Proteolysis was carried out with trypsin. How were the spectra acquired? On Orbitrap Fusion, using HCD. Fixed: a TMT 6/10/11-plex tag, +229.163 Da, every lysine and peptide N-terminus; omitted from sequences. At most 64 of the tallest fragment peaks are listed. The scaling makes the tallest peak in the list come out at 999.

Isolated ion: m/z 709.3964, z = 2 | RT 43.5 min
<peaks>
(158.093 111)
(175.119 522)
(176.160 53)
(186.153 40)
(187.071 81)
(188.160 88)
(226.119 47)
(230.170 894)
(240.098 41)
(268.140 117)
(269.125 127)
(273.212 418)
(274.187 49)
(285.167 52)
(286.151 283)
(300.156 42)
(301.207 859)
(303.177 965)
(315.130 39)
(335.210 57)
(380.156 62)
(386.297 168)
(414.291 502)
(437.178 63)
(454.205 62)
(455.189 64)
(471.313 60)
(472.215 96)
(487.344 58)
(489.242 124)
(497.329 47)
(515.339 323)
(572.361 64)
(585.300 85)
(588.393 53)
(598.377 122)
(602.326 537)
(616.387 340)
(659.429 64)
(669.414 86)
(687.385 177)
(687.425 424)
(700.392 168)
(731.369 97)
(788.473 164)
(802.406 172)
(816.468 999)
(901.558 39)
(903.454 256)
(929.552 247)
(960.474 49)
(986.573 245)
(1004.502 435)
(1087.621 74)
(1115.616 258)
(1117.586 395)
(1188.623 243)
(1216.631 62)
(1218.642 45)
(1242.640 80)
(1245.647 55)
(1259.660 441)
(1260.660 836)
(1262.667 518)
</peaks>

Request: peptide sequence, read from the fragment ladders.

Precursor m/z 709.3964 at 2+ works out to 1416.778 Da neutral mass.

y ladder, read from the C-terminal end, beginning with water plus a proton (19.018):
y1 175.119: +156.101 = R
y2 303.177: +128.058 = Q
y? 489.242: +186.065 = a gap that fits W, or A + D, or E + G (order open)
y? 602.326: +113.084 = L/I
y? 731.369: +129.043 = E
y? 802.406: +71.037 = A
y? 903.454: +101.048 = T
y? 1004.502: +101.048 = T
y? 1117.586: +113.084 = L/I
Step from the last y ion to MH+: 300.20 = A with the terminal +229.16

Start at 1.007 (a proton) and follow the b series from the N-terminus:
b1 301.207: +300.200 = A with the terminal +229.16
b2 414.291: +113.084 = L/I
b3 515.339: +101.048 = T
b4 616.387: +101.048 = T
b5 687.425: +71.038 = A
b6 816.468: +129.043 = E
b7 929.552: +113.084 = L/I
b8 986.573: +57.021 = G
b9 1115.616: +129.043 = E
Last b -> MH+ - H2O (whole peptide): 284.16 = a gap that fits Q + R (order open)

The spectrum matches ALTTAELGEQR, whose calculated mass is 1416.778 Da. Note that the steps do not separate L from I.

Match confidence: 0.99
Labelled peaks: y1-NH3 158.093, y1 175.119, int GE 187.071, cleaved tag 230.170, a1 273.212, y2-H2O 285.167, y2-NH3 286.151, int ELG 300.156, b1 301.207, y2 303.177, int GEQ 315.130, a2 386.297, b2 414.291, y4-NH3 472.215, a3 487.344, y4 489.242, b3-H2O 497.329, b3 515.339, y5-NH3 585.300, a4 588.393, b4-H2O 598.377, y5 602.326, b4 616.387, a5 659.429, b5-H2O 669.414, b5 687.425, precursor-H2O++ 700.392, y6 731.369, a6 788.473, y7 802.406, b6 816.468, a7 901.558, y8 903.454, b7 929.552, b8 986.573, y9 1004.502, a9 1087.621, b9 1115.616, y10 1117.586